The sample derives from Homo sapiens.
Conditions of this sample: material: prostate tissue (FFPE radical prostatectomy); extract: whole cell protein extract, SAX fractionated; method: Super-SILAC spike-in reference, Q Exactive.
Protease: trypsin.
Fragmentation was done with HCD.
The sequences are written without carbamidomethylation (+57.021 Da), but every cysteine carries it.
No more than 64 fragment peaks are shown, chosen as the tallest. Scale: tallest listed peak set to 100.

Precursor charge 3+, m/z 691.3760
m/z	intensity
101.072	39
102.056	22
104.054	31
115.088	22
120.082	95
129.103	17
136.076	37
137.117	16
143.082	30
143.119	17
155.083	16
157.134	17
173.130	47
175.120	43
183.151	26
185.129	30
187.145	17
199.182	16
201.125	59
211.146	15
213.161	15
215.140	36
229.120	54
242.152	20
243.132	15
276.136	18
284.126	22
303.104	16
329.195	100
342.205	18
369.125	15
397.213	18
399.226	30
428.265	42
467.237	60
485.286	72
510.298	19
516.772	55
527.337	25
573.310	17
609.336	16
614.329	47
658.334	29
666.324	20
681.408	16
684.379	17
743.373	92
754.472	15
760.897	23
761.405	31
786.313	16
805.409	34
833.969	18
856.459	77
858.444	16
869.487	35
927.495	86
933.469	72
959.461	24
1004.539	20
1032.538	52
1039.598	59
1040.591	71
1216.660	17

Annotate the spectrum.
Q immonium = 101.072, E immonium = 102.056, M immonium = 104.054, a2 = 115.088, F immonium = 120.082, b2 = 143.082, int LA-CO = 157.134, y1 = 175.120, int LA = 185.129, int VL = 213.161, int FQ = 276.136, b8++ = 467.237, y4 = 485.286, b9++ = 516.772, b10++ = 573.310, y5 = 614.329, b6 = 658.334, y6 = 743.373, b7 = 805.409, y7 = 856.459, y8 = 927.495, b8 = 933.469, a9 = 1004.539, b9 = 1032.538, b11 = 1216.660

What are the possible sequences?
1) AARDMLFQVLALEEPNVR (high, 99%)

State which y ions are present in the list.
y1, y4, y5, y6, y7 and y8.